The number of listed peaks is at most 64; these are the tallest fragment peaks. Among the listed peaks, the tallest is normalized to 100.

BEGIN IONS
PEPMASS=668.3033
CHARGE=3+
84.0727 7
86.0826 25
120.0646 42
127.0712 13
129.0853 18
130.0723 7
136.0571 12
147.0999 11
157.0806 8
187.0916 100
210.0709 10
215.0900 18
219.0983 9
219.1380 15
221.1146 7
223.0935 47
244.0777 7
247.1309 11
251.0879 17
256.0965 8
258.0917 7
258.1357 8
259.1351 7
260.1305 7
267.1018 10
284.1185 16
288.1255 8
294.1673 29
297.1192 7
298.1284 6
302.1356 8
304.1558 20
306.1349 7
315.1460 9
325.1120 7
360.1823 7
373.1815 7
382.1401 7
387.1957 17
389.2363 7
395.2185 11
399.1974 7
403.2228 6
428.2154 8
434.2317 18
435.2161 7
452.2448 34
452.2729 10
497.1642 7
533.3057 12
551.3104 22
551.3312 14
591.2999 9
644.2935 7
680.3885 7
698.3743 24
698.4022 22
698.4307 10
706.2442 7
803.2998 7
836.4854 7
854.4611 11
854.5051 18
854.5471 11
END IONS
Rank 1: DVSYMDS(ph)TGLGVFVGTFK
Estimated probability: 30%
Other contenders: DVSY(ph)MDSTGLGVFVGTFK 20%; DVSYMDST(ph)GLGVFVGTFK 20%; DVS(ph)YMDSTGLGVFVGTFK 15%
Protein: Anti-sigma-B factor antagonist (rsbV, P17903); Measured neutral mass: 2001.888 Da
Annotated peaks (top candidate): b3-H2O 284.1185, b3 302.1356, y3 395.2185, y4-H2O 434.2317, y4-NH3 435.2161, y4 452.2448, y5-H2O 533.3057, y5 551.3104, y6 698.3743, y8 854.4611

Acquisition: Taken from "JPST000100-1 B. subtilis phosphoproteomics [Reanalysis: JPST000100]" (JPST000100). Sample source (organism): Bacillus subtilis. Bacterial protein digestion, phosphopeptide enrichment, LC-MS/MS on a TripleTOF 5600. The sample: extract: phosphopeptide enrichment. For digestion, trypsin was used. MS/MS acquired on TripleTOF 5600.